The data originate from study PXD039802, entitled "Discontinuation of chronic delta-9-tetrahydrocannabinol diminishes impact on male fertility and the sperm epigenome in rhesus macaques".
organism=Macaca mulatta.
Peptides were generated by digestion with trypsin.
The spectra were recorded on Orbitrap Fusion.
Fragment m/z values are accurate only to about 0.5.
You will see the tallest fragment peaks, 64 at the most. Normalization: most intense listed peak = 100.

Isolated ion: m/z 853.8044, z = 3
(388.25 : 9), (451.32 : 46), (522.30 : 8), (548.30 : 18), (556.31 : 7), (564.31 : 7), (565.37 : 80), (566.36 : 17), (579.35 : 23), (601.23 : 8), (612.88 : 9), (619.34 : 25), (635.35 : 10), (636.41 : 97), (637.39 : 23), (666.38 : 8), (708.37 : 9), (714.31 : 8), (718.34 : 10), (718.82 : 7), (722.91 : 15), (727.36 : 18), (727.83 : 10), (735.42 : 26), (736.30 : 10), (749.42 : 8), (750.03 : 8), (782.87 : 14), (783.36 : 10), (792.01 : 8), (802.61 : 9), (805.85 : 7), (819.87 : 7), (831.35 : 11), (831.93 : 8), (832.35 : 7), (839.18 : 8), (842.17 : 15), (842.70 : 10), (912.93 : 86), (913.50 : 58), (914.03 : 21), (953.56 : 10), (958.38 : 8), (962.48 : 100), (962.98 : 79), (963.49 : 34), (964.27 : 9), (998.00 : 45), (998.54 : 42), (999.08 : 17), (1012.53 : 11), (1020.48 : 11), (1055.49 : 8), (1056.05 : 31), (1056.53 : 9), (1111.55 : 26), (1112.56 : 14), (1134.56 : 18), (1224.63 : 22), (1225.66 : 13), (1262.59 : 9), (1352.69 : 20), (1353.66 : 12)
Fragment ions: 451.32 is y1; 548.30 is y2-17; 556.31 is b8^2; 565.37 is y2; 566.36 is y2+i; 612.88 is b9^2; 619.34 is y3-17; 636.41 is y3; 637.39 is y3+i; 727.36 is b11^2; 735.42 is y4 or b5; 782.87 is b12-18^2; 792.01 is b12^2; 831.35 is b6-18; 912.93 is b14^2 or y13^2; 953.56 is b15-18^2; 962.48 is b15^2; 998.00 is b16^2; 1012.53 is b7; 1055.49 is b17^2; 1111.55 is b8; 1112.56 is b8+i; 1224.63 is b9; 1225.66 is b9+i; 1352.69 is b10; 1353.66 is b10+i
Rank 1: (+304.21)-GGSQTNYVLQTEELVANK(+304.21) (prob. 0.99)
Mods: a TMTpro tag on the N-terminus and a TMTpro tag on K18
Formula: C99[13C]14H185N25[15N]4O37
Explained intensity: 57%
Cleavages seen: 9 of 17
Observed mass: 2558.391 Da